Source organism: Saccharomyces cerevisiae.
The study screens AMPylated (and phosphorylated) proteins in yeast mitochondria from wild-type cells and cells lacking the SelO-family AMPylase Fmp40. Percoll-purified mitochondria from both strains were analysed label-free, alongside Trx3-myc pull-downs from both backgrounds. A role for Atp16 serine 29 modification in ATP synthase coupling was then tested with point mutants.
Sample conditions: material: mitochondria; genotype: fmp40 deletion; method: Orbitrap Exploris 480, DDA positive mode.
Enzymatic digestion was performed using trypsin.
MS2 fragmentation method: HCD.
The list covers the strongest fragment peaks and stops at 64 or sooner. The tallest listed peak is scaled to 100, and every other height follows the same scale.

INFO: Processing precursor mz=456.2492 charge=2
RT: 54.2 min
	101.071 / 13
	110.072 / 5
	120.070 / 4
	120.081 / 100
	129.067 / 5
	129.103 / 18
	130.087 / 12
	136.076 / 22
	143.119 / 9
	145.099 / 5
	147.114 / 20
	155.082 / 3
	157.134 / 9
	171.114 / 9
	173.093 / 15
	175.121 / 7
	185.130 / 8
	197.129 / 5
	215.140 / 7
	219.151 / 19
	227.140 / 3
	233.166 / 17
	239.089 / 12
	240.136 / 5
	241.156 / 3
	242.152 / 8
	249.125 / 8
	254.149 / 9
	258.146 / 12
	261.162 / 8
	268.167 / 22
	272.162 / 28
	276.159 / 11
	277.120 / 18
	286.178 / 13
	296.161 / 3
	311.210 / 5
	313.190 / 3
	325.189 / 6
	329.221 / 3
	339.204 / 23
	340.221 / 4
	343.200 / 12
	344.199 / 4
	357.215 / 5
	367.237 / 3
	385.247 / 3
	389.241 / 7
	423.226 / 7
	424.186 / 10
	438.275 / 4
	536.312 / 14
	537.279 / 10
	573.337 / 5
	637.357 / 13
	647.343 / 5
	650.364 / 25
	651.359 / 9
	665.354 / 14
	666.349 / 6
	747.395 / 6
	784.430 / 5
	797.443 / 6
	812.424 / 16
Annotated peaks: 120.081 is immonium F; 129.103 is y1-H2O; 130.087 is y1-NH3; 147.114 is y1; 219.151 is a2; 258.146 is y2-H2O; 276.159 is y2; 389.241 is y3; 424.186 is FEF internal; 536.312 is y4; 647.343 is y5-H2O; 665.354 is y5; 812.424 is y6
Proposed peptide: VFEFLEK, 0.99
Elemental formula: C45H66N8O12
Error: +4.2 ppm
Cleavages seen: 6 of 6
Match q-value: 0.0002
From protein: Large ribosomal subunit protein uL24m (MRPL40, P36534)
Residues: 287-293
Taxon: Saccharomyces cerevisiae
Measured neutral mass: 910.484 Da
Stretches of unproven order: none